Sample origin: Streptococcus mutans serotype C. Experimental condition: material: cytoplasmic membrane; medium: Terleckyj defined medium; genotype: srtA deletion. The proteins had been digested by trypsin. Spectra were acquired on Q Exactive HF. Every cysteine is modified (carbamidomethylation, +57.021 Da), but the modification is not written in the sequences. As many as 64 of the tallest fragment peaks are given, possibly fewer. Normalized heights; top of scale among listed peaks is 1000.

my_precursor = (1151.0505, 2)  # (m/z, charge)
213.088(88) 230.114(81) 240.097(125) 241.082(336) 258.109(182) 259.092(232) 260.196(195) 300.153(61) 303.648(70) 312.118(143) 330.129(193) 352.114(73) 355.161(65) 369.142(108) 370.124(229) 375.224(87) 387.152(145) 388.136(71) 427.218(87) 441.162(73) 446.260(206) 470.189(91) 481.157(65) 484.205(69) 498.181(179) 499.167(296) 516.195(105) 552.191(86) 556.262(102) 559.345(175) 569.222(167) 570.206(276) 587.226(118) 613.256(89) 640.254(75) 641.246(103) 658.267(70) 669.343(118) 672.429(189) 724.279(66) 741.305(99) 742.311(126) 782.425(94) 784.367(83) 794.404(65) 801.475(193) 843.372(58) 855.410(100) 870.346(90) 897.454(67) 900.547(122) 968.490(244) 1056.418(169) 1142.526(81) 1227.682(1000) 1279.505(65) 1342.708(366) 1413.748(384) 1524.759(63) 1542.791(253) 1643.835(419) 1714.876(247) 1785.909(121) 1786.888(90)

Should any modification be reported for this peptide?
Negative.

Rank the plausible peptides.
QEEEAATEADPTEVELLADIK 99%

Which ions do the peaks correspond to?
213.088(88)[DP internal] 230.114(81)[a2] 240.097(125)[b2-H2O] 241.082(336)[b2-NH3] 258.109(182)[b2] 259.092(232)[EE internal] 260.196(195)[y2] 300.153(61)[LAD internal] 303.648(70)[?] 312.118(143)[EEA-H2O internal] 330.129(193)[EEA internal] 352.114(73)[?] 355.161(65)[?] 369.142(108)[b3-H2O] 370.124(229)[b3-NH3] 375.224(87)[y3] 387.152(145)[b3] 388.136(71)[EEE internal] 427.218(87)[PTEV internal] 441.162(73)[?] 446.260(206)[y4] 470.189(91)[?] 481.157(65)[?] 484.205(69)[?] 498.181(179)[b4-H2O] 499.167(296)[b4-NH3] 516.195(105)[b4] 552.191(86)[?] 556.262(102)[PTEVE internal] 559.345(175)[y5] 569.222(167)[b5-H2O] 570.206(276)[b5-NH3] 587.226(118)[b5] 613.256(89)[?] 640.254(75)[b6-H2O] 641.246(103)[b6-NH3] 658.267(70)[b6] 669.343(118)[PTEVEL internal] 672.429(189)[y6] 724.279(66)[?] 741.305(99)[b7-H2O] 742.311(126)[?] 782.425(94)[?] 784.367(83)[?] 794.404(65)[?] 801.475(193)[y7] 843.372(58)[?] 855.410(100)[?] 870.346(90)[b8-H2O] 897.454(67)[?] 900.547(122)[y8] 968.490(244)[?] 1056.418(169)[b10-H2O] 1142.526(81)[?] 1227.682(1000)[y11] 1279.505(65)[?] 1342.708(366)[y12] 1413.748(384)[y13] 1524.759(63)[?] 1542.791(253)[y14] 1643.835(419)[y15] 1714.876(247)[y16] 1785.909(121)[y17] 1786.888(90)[?]

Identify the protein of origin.
Large-conductance mechanosensitive channel (mscL, A0AAX1K4D4), residues 100 to 120.

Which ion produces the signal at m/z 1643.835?
Peak m/z 1643.835 -> y15: the last 15 residues (TEADPTEVELLADIK), charge 1+.

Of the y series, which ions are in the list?
y2, y3, y4, y5, y6, y7, y8, y11, y12, y13, y14, y15, y16 and y17.